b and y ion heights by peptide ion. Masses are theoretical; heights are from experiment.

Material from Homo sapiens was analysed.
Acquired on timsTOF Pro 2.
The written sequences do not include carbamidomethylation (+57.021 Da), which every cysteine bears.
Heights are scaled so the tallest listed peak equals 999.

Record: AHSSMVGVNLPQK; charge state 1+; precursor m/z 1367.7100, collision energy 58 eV
(372.224 382) y3
(514.208 281) b5
(599.351 303) y5
(613.276 258) b6
(670.298 168) b7
(698.420 123) y6
(755.441 999) y7
(769.366 483) b8
(883.409 303) b9
(996.493 685) b10
(1093.546 258) b11
(1159.614 359) y11
(1221.604 112) b12

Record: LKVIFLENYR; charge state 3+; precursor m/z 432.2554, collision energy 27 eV
(338.182 999) y2
(341.255 116) b3
(452.225 242) y3
(581.268 389) y4
(601.407 126) b5
(841.420 536) y6

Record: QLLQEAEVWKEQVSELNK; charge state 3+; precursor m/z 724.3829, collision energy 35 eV
(590.314 546) y5
(612.335 639) b5
(630.833 653) y10++
(744.888 559) y12++
(844.928 999) y14++
(946.484 533) y8
(1074.579 613) y9
(1260.658 133) y10

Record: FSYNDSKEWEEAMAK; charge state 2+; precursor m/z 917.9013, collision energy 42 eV
(218.150 383) y2
(349.190 753) y3
(420.228 178) y4
(549.270 999) y5
(678.313 205) y6
(842.368 178) b7
(971.411 287) b8
(993.435 588) y8
(1157.490 329) b9
(1208.562 137) y10

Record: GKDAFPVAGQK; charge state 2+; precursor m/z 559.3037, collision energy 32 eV
(301.151 292) b3
(332.193 187) y3
(372.188 406) b4
(403.230 114) y4
(502.298 577) y5
(519.256 195) b5
(599.351 999) y6
(715.377 471) b7
(746.420 382) y7
(786.414 203) b8
(817.457 187) y8
(932.484 81) y9